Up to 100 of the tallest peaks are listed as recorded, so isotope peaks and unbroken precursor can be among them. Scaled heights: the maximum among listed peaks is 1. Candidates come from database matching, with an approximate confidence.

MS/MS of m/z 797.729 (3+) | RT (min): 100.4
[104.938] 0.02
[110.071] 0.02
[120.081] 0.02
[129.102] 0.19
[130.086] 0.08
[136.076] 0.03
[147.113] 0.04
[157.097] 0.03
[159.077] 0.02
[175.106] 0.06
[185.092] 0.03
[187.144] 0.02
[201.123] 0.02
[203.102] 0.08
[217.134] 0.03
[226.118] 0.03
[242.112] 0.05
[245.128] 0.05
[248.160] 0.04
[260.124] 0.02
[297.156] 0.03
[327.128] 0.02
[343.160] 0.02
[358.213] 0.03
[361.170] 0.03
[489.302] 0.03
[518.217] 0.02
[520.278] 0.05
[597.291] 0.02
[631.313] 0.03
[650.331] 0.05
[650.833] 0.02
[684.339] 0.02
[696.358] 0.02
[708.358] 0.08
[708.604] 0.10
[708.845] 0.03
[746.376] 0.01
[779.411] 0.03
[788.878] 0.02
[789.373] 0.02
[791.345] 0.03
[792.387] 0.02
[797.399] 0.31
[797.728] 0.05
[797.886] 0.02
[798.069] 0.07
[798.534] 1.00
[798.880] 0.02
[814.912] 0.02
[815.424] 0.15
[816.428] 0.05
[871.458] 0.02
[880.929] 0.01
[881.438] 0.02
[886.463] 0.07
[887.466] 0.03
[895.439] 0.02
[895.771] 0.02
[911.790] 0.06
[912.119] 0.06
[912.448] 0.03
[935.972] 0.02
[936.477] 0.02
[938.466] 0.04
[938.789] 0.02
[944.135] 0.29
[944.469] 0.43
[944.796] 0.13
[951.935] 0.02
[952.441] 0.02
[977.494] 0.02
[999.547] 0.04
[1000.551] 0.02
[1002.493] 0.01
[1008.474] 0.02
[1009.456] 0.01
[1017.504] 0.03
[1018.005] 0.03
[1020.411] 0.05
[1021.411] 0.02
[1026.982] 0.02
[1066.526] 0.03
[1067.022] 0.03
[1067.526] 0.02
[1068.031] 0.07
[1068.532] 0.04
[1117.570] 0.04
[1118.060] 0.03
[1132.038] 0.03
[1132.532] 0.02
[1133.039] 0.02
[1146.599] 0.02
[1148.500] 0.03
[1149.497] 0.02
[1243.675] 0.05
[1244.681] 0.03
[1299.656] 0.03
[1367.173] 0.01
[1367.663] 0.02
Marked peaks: 147.113: y1 +K; 248.160: y2 +T; 489.302: y4 +LQ; 815.424: y7 +PND; 886.463: y8 +A; 999.547: y9 +L; 1146.599: y10 +F; 1243.675: y11 +P; 880.929: y16^2; 1066.526: y19^2 +EEI; 1132.038: y20^2 +M; 518.217: b4; 631.313: b5 +I; 791.345: b6 +C(+57.02); 1020.411: b9 +GGD; 1148.500: b10 +K; 788.878: b14^2; 951.935: b17^2 +PND; 1008.474: b18^2 +L; 129.102: y1-H2O; 130.086: y1-NH3; 358.213: y3-H2O; 797.728: p^3; 327.128: internal-PND; 343.160: internal-NDL; 120.081: imm(F); 789.373: b14^2+i; 798.069: p^3+i; 816.428: y7+i; 881.438: y16^2+i; 887.466: y8+i; 952.441: b17^2+i; 1000.551: y9+i; 1021.411: b9+i; 1067.022: y19^2+i; 1067.526: y19^2+2i; 1132.532: y20^2+i; 1133.039: y20^2+2i; 1149.497: b10+i; 1244.681: y11+i
Shortlist:
1. KMEEIC(+57.02)GGDKPFLAPNDLQTK 0.99
Modified residues: carbamidomethylation on C6
Elemental formula: C103H167N27O34S2
Calculated monoisotopic mass: 2390.1610 Da
Backbone bonds with an ion: 15 of 20
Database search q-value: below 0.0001
Source protein: Atlastin-1 (ATL1, Q8WXF7)
Location: 370-390
Measured neutral mass: 2390.165 Da
Order not shown by the fragments: G7-D9, P15-D17

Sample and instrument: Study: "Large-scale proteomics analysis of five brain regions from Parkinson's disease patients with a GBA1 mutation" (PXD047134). The biological material was derived from Homo sapiens. The peptides result from digestion with trypsin. The peptide ions were fragmented by HCD; the mass spectrometer was Q Exactive HF.